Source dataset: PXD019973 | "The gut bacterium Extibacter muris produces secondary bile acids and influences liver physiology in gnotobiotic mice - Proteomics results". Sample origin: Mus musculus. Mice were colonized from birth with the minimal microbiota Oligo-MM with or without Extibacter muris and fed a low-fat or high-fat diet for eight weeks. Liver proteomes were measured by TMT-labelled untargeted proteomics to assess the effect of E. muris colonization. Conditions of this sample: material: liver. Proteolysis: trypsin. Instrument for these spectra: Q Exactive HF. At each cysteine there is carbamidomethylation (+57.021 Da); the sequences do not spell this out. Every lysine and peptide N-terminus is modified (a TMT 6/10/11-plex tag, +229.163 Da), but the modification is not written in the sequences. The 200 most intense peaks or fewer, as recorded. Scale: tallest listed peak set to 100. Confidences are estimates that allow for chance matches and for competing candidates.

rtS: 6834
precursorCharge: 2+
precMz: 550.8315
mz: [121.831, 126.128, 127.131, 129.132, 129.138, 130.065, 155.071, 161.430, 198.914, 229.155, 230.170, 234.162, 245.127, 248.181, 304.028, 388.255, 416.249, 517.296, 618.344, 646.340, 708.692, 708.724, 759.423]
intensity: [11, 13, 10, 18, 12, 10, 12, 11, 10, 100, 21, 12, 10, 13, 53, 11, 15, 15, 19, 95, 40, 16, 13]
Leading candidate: WTELLPL
Assignment confidence: confident, 98%
Chemical formula: C51[13C]4H86N9[15N]O13; Theoretical neutral mass: 1099.6480 Da; Error: +0.4 ppm; Intensity explained: 63%; Backbone bonds with an ion: 5 of 6; Protein's organism: Mus musculus; Precursor neutral mass: 1099.648 Da; Cleavage: one end was not made by the enzyme
Peaks accounted for: 229.155 y2; 416.249 b1; 517.296 b2; 646.340 b3; 759.423 b4; 388.255 a1; 618.344 a3; 230.170 tag ion; 126.128 reporter; 127.131 reporter; 129.132 reporter; 129.138 reporter